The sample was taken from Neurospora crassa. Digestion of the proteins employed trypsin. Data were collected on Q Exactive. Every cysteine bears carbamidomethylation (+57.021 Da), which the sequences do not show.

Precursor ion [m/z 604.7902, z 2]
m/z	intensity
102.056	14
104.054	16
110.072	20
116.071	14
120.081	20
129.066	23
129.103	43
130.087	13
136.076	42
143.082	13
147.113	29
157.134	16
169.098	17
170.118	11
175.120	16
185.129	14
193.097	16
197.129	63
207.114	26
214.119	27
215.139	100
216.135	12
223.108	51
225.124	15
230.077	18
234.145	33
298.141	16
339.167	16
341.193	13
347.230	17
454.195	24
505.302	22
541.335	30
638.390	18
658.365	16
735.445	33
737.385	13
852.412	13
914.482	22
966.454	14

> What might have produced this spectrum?
EINDMTGTLSK
Match probability: 90%

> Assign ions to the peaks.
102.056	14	a1
104.054	16	imm(M)
110.072	20	none
116.071	14	none
120.081	20	none
129.066	23	none
129.103	43	y1-H2O
130.087	13	y1-NH3
136.076	42	none
143.082	13	none
147.113	29	y1
157.134	16	none
169.098	17	none
170.118	11	none
175.120	16	none
185.129	14	none
193.097	16	none
197.129	63	none
207.114	26	none
214.119	27	none
215.139	100	a2
216.135	12	y2-H2O
223.108	51	none
225.124	15	b2-H2O
230.077	18	none
234.145	33	y2
298.141	16	none
339.167	16	b3-H2O
341.193	13	none
347.230	17	y3
454.195	24	b4-H2O
505.302	22	y5
541.335	30	none
638.390	18	none
658.365	16	none
735.445	33	none
737.385	13	y7
852.412	13	y8
914.482	22	none
966.454	14	y9

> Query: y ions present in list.
y1, y2, y3, y5, y7, y8 and y9.